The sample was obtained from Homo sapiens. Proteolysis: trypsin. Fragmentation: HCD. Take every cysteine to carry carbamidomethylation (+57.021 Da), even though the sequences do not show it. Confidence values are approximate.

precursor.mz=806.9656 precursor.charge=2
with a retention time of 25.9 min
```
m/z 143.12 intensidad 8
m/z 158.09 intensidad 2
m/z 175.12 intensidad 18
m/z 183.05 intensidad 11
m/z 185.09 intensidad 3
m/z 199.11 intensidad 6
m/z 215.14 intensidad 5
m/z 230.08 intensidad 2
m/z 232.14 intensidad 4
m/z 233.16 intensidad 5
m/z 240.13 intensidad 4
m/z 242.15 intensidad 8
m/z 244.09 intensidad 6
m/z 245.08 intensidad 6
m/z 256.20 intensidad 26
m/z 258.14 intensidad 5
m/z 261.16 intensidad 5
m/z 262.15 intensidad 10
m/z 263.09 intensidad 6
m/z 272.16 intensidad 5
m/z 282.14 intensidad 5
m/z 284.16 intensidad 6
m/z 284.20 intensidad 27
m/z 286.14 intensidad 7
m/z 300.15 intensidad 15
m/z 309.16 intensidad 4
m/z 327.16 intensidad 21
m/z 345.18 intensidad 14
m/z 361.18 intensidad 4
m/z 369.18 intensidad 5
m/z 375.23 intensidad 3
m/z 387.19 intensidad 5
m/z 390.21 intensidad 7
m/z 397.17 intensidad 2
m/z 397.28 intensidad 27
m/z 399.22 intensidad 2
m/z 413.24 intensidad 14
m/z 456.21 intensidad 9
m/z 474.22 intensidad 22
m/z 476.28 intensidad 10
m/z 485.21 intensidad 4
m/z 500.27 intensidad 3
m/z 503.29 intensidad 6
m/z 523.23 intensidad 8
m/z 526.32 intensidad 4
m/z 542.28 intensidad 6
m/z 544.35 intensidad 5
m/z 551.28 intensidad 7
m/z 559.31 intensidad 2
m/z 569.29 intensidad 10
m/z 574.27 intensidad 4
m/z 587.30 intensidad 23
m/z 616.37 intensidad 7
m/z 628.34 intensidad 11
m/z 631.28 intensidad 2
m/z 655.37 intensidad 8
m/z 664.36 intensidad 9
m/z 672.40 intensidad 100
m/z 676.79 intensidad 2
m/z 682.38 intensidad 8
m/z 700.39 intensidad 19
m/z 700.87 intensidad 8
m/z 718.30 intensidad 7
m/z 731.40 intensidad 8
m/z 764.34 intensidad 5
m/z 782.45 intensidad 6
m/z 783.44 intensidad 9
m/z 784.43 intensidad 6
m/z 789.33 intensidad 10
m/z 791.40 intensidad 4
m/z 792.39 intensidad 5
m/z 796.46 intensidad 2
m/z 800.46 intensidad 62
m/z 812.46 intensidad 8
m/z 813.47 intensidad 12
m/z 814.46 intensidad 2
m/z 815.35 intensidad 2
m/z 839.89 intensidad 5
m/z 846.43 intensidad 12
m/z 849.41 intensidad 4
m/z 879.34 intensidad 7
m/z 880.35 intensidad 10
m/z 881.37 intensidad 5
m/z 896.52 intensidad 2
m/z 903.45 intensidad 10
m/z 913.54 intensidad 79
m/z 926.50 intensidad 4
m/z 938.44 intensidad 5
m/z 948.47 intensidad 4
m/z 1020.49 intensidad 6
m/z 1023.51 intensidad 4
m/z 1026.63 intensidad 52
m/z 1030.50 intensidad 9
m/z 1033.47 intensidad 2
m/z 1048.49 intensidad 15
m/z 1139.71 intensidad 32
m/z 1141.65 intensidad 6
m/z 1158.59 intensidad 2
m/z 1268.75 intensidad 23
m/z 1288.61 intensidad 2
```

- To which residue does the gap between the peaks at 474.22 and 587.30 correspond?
  The step is 113.08; leucine or isoleucine (L/I) has residue mass 113.08 and matches it.

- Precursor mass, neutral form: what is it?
  Computed: 1611.917 Da. Method: (m/z − 1.00728) × 2.

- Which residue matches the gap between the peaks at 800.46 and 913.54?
  The match is leucine or isoleucine (L/I): gap 113.08, residue mass 113.08.

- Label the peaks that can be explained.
  158.09  y1-NH3
175.12  y1
215.14  int(TI)
240.13  int(KE-H2O)
242.15  int(LQ)
258.14  int(KE)
262.15  y2
327.16  b3-H2O
345.18  b3
375.23  y3
456.21  b4-H2O
474.22  b4
476.28  y4
559.31  a5
569.29  b5-H2O
587.30  b5
655.37  y6-NH3
672.40  y6
682.38  b6-H2O
700.39  b6
782.45  y7-H2O
783.44  y7-NH3
800.46  y7
813.47  b7
896.52  y8-NH3
913.54  y8
1026.63  y9
1139.71  y10
1268.75  y11

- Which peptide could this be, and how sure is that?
  [Acetyl]-SSKELLLQPVTISR
Reliability: 98%